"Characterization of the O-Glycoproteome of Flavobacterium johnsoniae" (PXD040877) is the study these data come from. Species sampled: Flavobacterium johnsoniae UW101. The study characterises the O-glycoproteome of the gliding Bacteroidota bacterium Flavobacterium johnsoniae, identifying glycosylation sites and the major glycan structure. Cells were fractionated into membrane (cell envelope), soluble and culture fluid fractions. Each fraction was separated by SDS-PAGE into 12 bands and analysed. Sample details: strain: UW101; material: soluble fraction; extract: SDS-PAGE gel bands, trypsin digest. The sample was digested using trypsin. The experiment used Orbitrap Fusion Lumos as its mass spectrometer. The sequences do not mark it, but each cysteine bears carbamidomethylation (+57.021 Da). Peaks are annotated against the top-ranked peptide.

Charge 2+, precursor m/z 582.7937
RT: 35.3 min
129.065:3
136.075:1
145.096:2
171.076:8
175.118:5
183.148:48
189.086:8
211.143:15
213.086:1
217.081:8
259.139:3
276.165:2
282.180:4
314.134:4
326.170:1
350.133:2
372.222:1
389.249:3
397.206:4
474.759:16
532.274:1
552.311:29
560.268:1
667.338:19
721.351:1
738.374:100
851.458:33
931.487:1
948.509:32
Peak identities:
- 175.118: y1
- 276.165: y2
- 389.249: y3
- 552.311: y4
- 667.338: y5
- 738.374: y6
- 851.458: y7
- 948.509: y8
- 474.759: y8 2+
- 532.274: y9 2+
- 217.081: b2
- 314.134: b3
- 259.139: y2-NH3
- 372.222: y3-NH3
- 721.351: y6-NH3
- 931.487: y8-NH3
- 189.086: a2
- 183.148: int PI-CO
- 211.143: int PI
- 213.086: int DP
- 282.180: int PIA
- 326.170: int DPI
- 350.133: int ADY
- 397.206: int DPIA
- 560.268: int PIADY
- 136.075: imm(Y)
ID: TDPIADYLTR
Confidence: very strong
Other possibilities: none
Mods: none
Molecular formula: C51H81N13O18
Share of listed intensity explained: 96%
Observed mass: 1163.573 Da